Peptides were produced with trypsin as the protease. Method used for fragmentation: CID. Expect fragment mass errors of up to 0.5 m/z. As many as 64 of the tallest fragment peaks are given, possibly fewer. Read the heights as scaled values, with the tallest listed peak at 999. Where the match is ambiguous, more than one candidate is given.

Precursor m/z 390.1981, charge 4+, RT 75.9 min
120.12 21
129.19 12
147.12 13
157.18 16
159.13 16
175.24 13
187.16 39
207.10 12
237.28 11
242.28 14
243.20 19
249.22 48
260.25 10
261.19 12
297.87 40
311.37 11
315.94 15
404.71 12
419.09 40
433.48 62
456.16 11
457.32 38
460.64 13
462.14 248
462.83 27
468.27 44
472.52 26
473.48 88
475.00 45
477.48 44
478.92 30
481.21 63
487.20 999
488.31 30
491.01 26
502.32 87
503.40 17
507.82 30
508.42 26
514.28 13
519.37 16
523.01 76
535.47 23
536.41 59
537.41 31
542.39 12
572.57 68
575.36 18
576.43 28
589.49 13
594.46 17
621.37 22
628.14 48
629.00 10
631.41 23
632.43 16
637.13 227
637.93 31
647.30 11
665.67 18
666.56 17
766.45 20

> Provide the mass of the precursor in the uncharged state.
Subtract 1.00728 from the m/z and multiply the result by 4: 1556.763 Da.

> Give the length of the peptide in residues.
Number of residues: 13.

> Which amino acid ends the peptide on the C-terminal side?
Lysine, i.e. K.

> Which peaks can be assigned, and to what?
457.32 -> y3; 473.48 -> y7²⁺; 523.01 -> y8²⁺; 572.57 -> y9²⁺; 637.13 -> y10²⁺; 487.20 -> y12³⁺; 462.14 -> y11-H2O³⁺; 120.12 -> F immonium

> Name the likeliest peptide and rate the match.
VGEEVVHDVHYFK [almost certain]

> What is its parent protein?
DUF3108 domain-containing protein (AZI85_12635, A0A150WBB6, Bdellovibrio bacteriovorus), residues 178 to 190 (shared; other genes: 3).

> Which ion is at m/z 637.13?
Identity of m/z 637.13: y10²⁺ - the last 10 residues (EVVHDVHYFK), charge 2+.